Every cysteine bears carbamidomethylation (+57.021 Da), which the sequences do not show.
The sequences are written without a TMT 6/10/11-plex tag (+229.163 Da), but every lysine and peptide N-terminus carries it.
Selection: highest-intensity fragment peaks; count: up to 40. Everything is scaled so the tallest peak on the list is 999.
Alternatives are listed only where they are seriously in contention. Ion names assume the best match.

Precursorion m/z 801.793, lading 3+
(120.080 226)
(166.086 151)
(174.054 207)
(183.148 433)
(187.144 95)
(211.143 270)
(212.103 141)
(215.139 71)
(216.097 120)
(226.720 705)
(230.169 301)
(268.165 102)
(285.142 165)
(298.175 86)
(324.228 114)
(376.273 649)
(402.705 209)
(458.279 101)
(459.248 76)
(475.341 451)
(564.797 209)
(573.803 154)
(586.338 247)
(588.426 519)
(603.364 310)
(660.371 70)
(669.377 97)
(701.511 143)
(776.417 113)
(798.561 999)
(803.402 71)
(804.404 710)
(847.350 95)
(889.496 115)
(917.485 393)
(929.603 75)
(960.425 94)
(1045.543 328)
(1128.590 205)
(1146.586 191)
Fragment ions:
798.56 → y5
804.40 → b4
376.27 → y1
588.43 → y3
475.34 → y2
183.15 → internal PI-28
917.49 → b5
1045.54 → b6
230.17 → tag ion
211.14 → internal PI
586.34 → b3
1128.59 → b7-18
1146.59 → b7
701.51 → y4
216.10 → internal TN
889.50 → a5
324.23 → internal PIL
776.42 → a4
458.28 → b2
187.14 → internal TI-28
929.60 → y6
215.14 → internal TI
Candidate: DIQW[Dioxidation]LQTITNMPILVK
P(correct): 90%
Mods: dioxidation on W4 | Elemental formula: C104[13C]8H185N23[15N]2O30S | Bonds covered: 12 of 15 | Measured neutral mass: 2402.357 Da

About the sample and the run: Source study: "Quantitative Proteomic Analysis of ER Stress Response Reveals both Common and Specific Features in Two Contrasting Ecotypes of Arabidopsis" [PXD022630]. Species sampled: Arabidopsis thaliana. Sample conditions: material: whole seedlings. The protease here was trypsin. Peptides were fragmented with HCD and the spectra were recorded on Q Exactive.